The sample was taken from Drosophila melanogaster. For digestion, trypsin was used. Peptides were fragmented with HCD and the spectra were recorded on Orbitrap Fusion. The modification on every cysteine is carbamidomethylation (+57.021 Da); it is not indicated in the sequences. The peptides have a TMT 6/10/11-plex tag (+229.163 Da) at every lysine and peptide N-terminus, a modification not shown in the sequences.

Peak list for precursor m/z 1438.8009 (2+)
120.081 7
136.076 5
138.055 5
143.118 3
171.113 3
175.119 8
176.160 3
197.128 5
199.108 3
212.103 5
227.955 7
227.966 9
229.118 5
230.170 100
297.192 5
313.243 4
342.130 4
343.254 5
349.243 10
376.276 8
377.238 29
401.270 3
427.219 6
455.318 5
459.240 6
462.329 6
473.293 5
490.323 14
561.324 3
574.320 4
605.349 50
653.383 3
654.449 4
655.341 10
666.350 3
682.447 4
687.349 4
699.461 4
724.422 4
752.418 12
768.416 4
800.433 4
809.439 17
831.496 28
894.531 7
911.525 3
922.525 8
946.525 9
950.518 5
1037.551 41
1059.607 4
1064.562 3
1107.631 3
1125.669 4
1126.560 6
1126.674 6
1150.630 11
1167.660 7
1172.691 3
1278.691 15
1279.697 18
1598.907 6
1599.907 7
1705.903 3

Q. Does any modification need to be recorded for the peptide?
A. No modification to report.

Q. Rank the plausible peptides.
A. FIDFGLDLQPTIDLIDKPGGIM
How sure: near certain

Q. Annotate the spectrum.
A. 120.081 imm(F), 143.118 int. GL-CO, 171.113 int. GL, 199.108 int. PT, 212.103 int. PGG, 229.118 int. ID, 230.170 cleaved tag, 349.243 a1, 377.238 b1, 427.219 int. PTID, 455.318 int. KP, 462.329 a2, 473.293 int. DK, 490.323 b2, 605.349 b3, 653.383 int. PTIDLI, 699.461 int. LIDK, 724.422 a4, 752.418 b4, 809.439 b5, 831.496 y6, 894.531 a6, 911.525 y15-H2O^2, 922.525 b6, 946.525 y7, 1037.551 b7, 1059.607 y8, 1150.630 b8, 1172.691 y9, 1278.691 b9, 1279.697 b9 isotope, 1598.907 y13, 1599.907 y13 isotope

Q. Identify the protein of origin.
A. Myosin heavy chain, non-muscle (zip, Q99323), residues 600 to 621; it is shared, with other genes numbering 2.